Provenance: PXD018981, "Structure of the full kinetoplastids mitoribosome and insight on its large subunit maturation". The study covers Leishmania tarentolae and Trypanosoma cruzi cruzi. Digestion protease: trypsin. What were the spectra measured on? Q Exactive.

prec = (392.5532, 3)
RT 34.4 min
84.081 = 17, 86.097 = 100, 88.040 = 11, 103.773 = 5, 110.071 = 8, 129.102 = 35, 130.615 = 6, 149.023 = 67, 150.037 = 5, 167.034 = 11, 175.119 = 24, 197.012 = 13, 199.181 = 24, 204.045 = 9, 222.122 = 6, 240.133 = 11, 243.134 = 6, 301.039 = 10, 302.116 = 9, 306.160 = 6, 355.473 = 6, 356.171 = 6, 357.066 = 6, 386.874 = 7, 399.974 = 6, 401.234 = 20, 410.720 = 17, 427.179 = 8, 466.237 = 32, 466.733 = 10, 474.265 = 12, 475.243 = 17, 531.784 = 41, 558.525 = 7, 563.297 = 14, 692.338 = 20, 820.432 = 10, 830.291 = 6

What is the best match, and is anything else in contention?
  LLEKEEKMR [0.99]

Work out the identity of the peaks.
{"imm. L/I": 86.097, "y8++": 531.784, "y7-H2O++": 466.237, "a2": 199.181, "y1": 175.119, "y5": 692.338, "y6++": 410.720, "y7++": 475.243, "imm. K-NH3": 84.081, "y4": 563.297, "y7-NH3++": 466.733, "y6": 820.432, "prec-NH3+++": 386.874, "y2": 306.160, "int(LE)": 243.134}

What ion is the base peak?
That peak, m/z 86.097, is imm. L/I: the immonium ion of leucine or isoleucine.

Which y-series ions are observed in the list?
y1, y2, y4, y5, y6, y7 and y8.

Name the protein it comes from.
Uncharacterized protein (C3747_60g177, A0A2V2WRQ3, Trypanosoma cruzi), residues 292 to 300; it is shared, with other genes numbering 2.

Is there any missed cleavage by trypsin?
Missed cleavages: 2; C-terminal to K4 and K7.